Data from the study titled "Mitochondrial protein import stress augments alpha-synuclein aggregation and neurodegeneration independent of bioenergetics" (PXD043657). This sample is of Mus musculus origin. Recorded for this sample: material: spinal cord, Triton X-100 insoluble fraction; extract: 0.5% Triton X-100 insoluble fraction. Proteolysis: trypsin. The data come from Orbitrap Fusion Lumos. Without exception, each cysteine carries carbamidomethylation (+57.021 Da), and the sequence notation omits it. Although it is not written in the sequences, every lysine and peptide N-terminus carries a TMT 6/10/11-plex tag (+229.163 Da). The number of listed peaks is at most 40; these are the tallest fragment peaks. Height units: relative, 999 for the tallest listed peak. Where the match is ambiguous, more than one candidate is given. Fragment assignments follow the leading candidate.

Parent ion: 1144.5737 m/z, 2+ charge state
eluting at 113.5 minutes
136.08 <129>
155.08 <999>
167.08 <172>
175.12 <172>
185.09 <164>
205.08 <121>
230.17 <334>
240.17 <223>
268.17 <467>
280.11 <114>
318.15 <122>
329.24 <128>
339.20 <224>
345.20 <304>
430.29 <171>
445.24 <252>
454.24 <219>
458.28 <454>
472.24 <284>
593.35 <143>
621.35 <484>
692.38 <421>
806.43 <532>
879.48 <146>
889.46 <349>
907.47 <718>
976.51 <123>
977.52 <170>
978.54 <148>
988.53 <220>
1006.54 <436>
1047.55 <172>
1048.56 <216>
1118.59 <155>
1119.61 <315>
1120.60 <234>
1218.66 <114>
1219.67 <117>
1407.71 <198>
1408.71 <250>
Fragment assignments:
y(2) +AD	205.08
y(5) +PGI	472.24
b(1) +D	345.20
b(2) +L	458.28
b(3) +Y	621.35
b(4) +A	692.38
b(5) +N	806.43
b(6) +T	907.47
b(7) +V	1006.54
b(6)-H2O	889.46
b(7)-H2O	988.53
a(2)	430.29
a(3)	593.35
a(6)	879.48
internal PG	155.08
internal PGI	268.17
internal YPG	318.15
internal PGIA	339.20
immonium Y	136.08
cleaved tag	230.17
Match: DLYANTVLSGGTTMYPGIAD
Reliability: 50%
Next best: DLYANTVLSGGTTMYPGLAD, probability 50%
Measured neutral mass: 2287.133 Da